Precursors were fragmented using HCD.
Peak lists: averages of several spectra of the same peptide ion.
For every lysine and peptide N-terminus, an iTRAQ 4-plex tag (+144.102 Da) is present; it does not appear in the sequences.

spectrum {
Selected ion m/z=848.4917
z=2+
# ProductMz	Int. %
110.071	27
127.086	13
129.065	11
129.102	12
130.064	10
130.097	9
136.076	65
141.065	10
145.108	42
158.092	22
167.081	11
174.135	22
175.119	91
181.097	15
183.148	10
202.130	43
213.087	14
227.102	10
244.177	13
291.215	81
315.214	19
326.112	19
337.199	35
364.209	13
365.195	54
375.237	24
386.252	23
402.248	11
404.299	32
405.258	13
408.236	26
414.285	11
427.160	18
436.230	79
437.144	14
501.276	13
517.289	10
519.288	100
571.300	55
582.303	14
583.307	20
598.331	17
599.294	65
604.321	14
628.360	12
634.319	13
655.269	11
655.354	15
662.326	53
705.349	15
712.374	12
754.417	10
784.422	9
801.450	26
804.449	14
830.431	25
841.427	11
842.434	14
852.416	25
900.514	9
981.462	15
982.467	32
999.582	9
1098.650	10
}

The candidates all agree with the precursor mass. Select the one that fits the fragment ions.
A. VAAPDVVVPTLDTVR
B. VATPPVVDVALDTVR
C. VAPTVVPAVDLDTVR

Chosen: A (VAAPDVVVPTLDTVR). Looking at matched b and y ions, we get 10 for A, 4 for B and 4 for C.

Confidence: 99%
Annotated peaks:
145.108 intact tag
158.092 y1-NH3
175.119 y1
244.177 b1
315.214 b2
375.237 y3
386.252 b3
598.331 b5
784.422 y7-NH3
801.450 y7
900.514 y8
999.582 y9
1098.650 y10